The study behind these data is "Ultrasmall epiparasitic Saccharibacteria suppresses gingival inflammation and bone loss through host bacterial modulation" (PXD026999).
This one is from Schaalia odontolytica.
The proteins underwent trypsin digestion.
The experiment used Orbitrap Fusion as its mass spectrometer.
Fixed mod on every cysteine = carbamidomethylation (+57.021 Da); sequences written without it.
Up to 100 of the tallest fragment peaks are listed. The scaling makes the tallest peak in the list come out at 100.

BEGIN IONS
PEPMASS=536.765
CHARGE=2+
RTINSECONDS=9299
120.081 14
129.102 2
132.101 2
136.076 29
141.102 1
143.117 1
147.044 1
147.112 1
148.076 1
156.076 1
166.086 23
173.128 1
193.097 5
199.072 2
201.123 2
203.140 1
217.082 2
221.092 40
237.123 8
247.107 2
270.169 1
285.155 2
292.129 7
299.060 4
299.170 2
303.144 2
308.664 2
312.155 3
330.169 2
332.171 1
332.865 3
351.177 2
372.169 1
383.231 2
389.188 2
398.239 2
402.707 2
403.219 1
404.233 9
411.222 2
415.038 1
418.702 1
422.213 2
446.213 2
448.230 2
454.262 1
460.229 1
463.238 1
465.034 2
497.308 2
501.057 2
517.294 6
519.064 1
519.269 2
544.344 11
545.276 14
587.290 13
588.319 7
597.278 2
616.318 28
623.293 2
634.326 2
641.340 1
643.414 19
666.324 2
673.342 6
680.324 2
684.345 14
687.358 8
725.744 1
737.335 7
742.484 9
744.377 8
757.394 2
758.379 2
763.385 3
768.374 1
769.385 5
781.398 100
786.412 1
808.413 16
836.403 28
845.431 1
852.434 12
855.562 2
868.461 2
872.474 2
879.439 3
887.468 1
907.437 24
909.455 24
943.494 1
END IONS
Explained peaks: 166.086 is y1 | 237.123 is y2 | 587.290 is y6 | 684.345 is y7 | 781.398 is y8 | 852.434 is y9 | 909.455 is y10 | 221.092 is b2 | 292.129 is b3 | 623.293 is b6 | 737.335 is b8 | 836.403 is b9 | 418.702 is b9^2 | 907.437 is b10 | 148.076 is y1-18 | 303.144 is b6-18^2 | 193.097 is a2 | 808.413 is a9 | 879.439 is a10 | 285.155 is int(GGVA) | 332.171 is int(PPH) | 351.177 is int(HGGV) | 446.213 is int(PPHGG) | 448.230 is int(PHGGV) | 519.269 is int(PHGGVA) | 120.081 is immonium F | 136.076 is immonium Y
Hits:
#1 YGAPPHGGVAF: 0.99
PTMs: none
Monoisotopic mass: 1071.5138 Da
Protein match: Aspartate--tRNA(Asp/Asn) ligase (aspS, A0A2X0VFB9)
Protein's organism: Schaalia odontolytica
Order taken from the database: none